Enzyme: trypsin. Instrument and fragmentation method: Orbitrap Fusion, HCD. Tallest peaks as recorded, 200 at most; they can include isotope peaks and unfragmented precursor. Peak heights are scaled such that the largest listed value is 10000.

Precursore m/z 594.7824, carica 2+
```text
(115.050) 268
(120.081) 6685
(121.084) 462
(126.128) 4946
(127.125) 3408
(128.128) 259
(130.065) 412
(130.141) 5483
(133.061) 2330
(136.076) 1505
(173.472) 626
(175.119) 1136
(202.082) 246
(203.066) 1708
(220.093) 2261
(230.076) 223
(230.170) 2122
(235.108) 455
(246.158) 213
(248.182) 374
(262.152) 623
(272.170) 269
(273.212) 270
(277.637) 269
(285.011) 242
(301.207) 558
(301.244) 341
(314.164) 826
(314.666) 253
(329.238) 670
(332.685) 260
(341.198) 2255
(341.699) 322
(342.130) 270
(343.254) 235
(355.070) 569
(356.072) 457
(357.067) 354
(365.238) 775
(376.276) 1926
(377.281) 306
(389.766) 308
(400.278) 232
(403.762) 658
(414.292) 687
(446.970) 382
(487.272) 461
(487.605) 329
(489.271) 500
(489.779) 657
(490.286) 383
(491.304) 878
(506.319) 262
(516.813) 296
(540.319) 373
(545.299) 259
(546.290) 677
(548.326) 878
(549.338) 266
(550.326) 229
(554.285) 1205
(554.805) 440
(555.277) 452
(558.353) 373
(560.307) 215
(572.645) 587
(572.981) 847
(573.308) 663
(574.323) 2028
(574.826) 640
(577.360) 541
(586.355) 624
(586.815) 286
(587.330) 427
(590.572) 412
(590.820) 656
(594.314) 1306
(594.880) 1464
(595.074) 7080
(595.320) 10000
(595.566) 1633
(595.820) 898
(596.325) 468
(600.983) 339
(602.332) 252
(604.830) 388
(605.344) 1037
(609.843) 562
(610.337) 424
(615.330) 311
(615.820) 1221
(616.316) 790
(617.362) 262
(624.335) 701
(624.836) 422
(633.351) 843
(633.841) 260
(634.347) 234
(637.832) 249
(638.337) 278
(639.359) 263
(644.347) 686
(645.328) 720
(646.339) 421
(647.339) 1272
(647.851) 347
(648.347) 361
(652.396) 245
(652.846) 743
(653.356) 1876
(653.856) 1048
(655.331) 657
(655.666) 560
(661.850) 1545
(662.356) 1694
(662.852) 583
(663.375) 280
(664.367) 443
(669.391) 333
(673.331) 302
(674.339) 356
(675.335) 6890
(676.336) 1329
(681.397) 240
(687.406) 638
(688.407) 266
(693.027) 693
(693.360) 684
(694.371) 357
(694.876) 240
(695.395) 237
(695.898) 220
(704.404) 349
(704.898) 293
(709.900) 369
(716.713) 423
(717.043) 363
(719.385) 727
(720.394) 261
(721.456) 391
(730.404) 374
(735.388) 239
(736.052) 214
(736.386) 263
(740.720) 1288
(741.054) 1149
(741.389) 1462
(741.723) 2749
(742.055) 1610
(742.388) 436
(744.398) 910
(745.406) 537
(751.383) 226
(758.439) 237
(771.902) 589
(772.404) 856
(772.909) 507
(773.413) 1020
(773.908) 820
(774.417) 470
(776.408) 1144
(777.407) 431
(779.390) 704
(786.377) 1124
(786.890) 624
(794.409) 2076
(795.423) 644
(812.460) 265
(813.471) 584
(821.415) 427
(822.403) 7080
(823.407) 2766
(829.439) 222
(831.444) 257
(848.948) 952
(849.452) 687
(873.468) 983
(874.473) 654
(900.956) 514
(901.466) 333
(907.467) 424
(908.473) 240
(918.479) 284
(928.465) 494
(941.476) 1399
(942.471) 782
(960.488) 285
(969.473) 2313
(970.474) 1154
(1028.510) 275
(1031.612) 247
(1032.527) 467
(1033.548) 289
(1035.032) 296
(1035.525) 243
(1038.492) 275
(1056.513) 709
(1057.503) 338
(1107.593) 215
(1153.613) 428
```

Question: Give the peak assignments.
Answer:
mz,ion
133.061,y1
220.093,y2
329.238,b1
489.271,b2
546.290,b3
675.335,b4
822.403,b5
969.473,b6
1056.513,b7
115.050,y1-H2O
202.082,y2-H2O
203.066,y2-NH3
1038.492,b7-H2O
301.244,a1
647.339,a4
794.409,a5
941.476,a6
1028.510,a7
120.081,imm. F
230.170,intact tag
126.128,reporter
127.125,reporter
128.128,reporter
130.141,reporter
121.084,imm. F 13C
648.347,a4 13C
676.336,b4 13C
823.407,b5 13C
942.471,a6 13C
970.474,b6 13C

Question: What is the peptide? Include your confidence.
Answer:
- (tmt)-VC(cam)GEFFSN 99%

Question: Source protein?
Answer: Pherophorin domain-containing protein (CHLRE_17g718000v5, A0A2K3CQ26), residues 297 to 304 (shared; other genes: 5).

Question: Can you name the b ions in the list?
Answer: b1, b2, b3, b4, b5, b6 and b7.

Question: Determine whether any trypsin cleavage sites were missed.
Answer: No, none.